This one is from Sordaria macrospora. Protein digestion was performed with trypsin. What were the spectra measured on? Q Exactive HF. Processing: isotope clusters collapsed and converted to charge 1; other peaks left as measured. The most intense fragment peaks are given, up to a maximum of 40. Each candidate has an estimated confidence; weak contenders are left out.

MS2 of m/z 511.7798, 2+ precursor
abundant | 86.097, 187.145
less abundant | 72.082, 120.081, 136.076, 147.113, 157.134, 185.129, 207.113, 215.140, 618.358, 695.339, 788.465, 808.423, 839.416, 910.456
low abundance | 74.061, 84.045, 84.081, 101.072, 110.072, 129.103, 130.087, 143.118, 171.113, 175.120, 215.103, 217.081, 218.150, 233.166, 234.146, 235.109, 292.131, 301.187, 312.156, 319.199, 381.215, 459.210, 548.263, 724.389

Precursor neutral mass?
Subtract 1.00728 from the m/z and multiply the result by 2: 1021.545 Da.

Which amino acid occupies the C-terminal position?
K (lysine).

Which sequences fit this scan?
TLIFNDTAK 0.99

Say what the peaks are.
74.061 a1+, 84.081 imm K-NH3, 86.097 imm L/I, 120.081 imm F, 129.103 y1-H2O+, 130.087 y1-NH3+, 147.113 y1+, 187.145 a2+, 215.140 b2+, 217.081 DT internal, 218.150 y2+, 301.187 y3-H2O+, 319.199 y3+, 548.263 y5+, 695.339 y6+, 808.423 y7+

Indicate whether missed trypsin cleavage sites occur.
The peptide contains none.

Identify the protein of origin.
Polyketide synthase (SMACR_03130, A0A8S9A1B2), residues 1389 to 1397 (shared; other genes: 1).

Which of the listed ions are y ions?
y1, y2, y3, y5, y6 and y7.